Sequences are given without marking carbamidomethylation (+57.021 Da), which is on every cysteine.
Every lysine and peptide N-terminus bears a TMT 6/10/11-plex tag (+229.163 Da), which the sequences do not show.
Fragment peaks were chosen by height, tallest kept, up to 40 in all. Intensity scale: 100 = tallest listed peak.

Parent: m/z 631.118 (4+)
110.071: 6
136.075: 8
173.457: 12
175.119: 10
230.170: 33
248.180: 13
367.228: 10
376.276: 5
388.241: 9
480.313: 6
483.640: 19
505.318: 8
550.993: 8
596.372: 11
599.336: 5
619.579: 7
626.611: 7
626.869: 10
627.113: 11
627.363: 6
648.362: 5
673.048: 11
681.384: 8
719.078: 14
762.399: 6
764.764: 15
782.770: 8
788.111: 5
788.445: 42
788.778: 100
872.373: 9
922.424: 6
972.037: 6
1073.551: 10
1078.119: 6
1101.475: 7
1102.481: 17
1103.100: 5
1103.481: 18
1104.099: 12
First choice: HLVYESDKNKDEK (confident, 99%)
Molecular formula: C101[13C]16H189N23[15N]4O33; Intensity explained: 33%; Cleavages seen: 7 of 12; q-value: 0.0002; Source protein: Reticulocalbin-1 (RCN1, Q15293); Residues: 287-299; Measured neutral mass: 2520.443 Da
Explained peaks: 110.07: imm(H), 136.08: imm(Y), 230.17: intact tag, 367.23: b1, 376.28: y1, 480.31: b2, 483.64: y6^3, 505.32: y2, 550.99: y8^3, 626.61: precursor-18^4, 648.36: y10^3, 673.05: b11^3, 681.38: y11^3, 719.08: y12^3, 972.04: y10^2, 1073.55: b7, 1078.12: y12^2

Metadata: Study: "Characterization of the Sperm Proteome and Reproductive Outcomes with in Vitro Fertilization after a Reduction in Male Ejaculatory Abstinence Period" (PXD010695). Sample origin: Homo sapiens. The sample: material: sperm from semen; clinical group: normal. Proteolysis was carried out with trypsin. For these measurements the instrument was Orbitrap Fusion and fragmentation was done by HCD.